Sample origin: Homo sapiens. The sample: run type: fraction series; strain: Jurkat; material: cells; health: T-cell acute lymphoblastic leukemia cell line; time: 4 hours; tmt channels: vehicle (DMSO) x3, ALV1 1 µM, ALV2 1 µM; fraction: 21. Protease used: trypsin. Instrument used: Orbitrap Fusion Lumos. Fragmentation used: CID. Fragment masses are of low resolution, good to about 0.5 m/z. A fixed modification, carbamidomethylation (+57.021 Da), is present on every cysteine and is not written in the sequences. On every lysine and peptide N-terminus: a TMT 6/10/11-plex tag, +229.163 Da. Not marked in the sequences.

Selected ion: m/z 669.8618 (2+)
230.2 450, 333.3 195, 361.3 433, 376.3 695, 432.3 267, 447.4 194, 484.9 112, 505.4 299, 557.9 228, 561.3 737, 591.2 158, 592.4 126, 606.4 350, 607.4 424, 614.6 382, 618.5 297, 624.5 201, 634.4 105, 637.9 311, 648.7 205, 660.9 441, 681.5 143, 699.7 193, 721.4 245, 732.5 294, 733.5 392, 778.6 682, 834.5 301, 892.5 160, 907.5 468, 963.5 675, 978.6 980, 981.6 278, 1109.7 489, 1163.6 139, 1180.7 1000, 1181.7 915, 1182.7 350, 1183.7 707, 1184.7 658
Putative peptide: MAECLEK - 0.99
Modifications: only the fixed ones
Elemental formula: C51[13C]8H101N11[15N]2O17S2
Calculated mass: 1337.7089 Da
Protein match: Arf-GAP with coiled-coil, ANK repeat and PH domain-containing protein 1 (ACAP1, Q15027)
Protein positions: 76-82
Taxon: Homo sapiens
Termini: one end was not made by the enzyme
Residues the ladder does not order: none
Peak annotations:
y6	978.6
b3	561.3
y1	376.3
y4	778.6
b6	963.5
y5	907.5
precursor-H2O++	660.9
b1	361.3
b5	834.5
y2	505.4
y3	618.5
b2	432.3
b4	721.4
a1	333.3